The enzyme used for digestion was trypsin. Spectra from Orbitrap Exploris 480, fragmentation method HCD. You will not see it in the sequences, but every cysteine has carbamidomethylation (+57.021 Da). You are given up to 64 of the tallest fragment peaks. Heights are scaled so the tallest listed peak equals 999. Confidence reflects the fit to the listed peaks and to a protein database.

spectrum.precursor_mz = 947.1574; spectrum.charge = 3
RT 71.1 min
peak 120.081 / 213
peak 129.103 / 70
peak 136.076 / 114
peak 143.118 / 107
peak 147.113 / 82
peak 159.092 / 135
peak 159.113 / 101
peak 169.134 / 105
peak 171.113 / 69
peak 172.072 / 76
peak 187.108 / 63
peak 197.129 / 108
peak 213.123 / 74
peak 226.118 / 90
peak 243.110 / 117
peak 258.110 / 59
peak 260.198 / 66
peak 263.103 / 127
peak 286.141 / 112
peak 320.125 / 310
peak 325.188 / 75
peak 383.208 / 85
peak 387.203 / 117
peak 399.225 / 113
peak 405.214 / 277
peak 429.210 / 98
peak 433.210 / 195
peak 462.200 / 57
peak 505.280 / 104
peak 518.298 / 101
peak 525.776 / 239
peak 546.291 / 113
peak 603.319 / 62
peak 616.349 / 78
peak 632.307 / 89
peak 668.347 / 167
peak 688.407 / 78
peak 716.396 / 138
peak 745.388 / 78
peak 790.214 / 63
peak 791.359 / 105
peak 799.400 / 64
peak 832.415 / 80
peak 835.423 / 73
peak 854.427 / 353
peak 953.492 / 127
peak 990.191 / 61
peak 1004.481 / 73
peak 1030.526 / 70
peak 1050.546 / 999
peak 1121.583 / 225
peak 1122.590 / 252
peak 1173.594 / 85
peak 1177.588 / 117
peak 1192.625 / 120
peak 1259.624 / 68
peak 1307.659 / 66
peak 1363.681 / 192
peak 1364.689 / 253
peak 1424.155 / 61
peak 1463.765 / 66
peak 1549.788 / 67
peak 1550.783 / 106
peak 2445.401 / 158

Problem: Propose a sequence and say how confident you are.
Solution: FDGILGLGFQEISVGNAAPVWYNMLK [99%]

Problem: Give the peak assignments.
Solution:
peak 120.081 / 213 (imm F)
peak 129.103 / 70 (y1-H2O)
peak 136.076 / 114 (imm Y)
peak 143.118 / 107 (internal-GI-CO)
peak 147.113 / 82 (y1)
peak 159.092 / 135 (imm W)
peak 159.113 / 101 (internal-SV-CO)
peak 169.134 / 105 (internal-PV-CO)
peak 171.113 / 69 (internal-GI)
peak 172.072 / 76 (internal-GN)
peak 187.108 / 63 (internal-SV)
peak 197.129 / 108 (internal-PV)
peak 213.123 / 74 (none)
peak 226.118 / 90 (none)
peak 243.110 / 117 (internal-GNA)
peak 258.110 / 59 (internal-QE)
peak 260.198 / 66 (y2)
peak 263.103 / 127 (b2)
peak 286.141 / 112 (internal-DGI)
peak 320.125 / 310 (b3)
peak 325.188 / 75 (none)
peak 383.208 / 85 (internal-PVW)
peak 387.203 / 117 (none)
peak 399.225 / 113 (internal-DGIL)
peak 405.214 / 277 (a4)
peak 429.210 / 98 (none)
peak 433.210 / 195 (b4)
peak 462.200 / 57 (internal-GFQE)
peak 505.280 / 104 (y4)
peak 518.298 / 101 (a5)
peak 525.776 / 239 (y8^2+)
peak 546.291 / 113 (b5)
peak 603.319 / 62 (b6)
peak 616.349 / 78 (none)
peak 632.307 / 89 (none)
peak 668.347 / 167 (y5)
peak 688.407 / 78 (a7)
peak 716.396 / 138 (b7)
peak 745.388 / 78 (none)
peak 790.214 / 63 (none)
peak 791.359 / 105 (internal-PVWYNM)
peak 799.400 / 64 (none)
peak 832.415 / 80 (none)
peak 835.423 / 73 (none)
peak 854.427 / 353 (y6)
peak 953.492 / 127 (y7)
peak 990.191 / 61 (none)
peak 1004.481 / 73 (none)
peak 1030.526 / 70 (b10-H2O)
peak 1050.546 / 999 (y8)
peak 1121.583 / 225 (y9)
peak 1122.590 / 252 (y9 iso1)
peak 1173.594 / 85 (none)
peak 1177.588 / 117 (b11)
peak 1192.625 / 120 (y10)
peak 1259.624 / 68 (none)
peak 1307.659 / 66 (none)
peak 1363.681 / 192 (y12)
peak 1364.689 / 253 (y12 iso1)
peak 1424.155 / 61 (none)
peak 1463.765 / 66 (none)
peak 1549.788 / 67 (y14)
peak 1550.783 / 106 (y14 iso1)
peak 2445.401 / 158 (none)

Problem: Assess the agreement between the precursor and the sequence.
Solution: Theoretical m/z = 947.1544, thus error = +3.1 ppm.

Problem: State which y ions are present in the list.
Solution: y1, y2, y4, y5, y6, y7, y8, y9, y10, y12 and y14.

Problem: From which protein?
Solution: (rape) hypothetical protein (DARMORV10_C08P47850.1, A0A816UVH2, Brassica napus), residues 302 to 327 (shared; other genes: 8).

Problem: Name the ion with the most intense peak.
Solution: m/z 1050.546, ion y8, the last 8 residues (PVWYNMLK), charge 1+.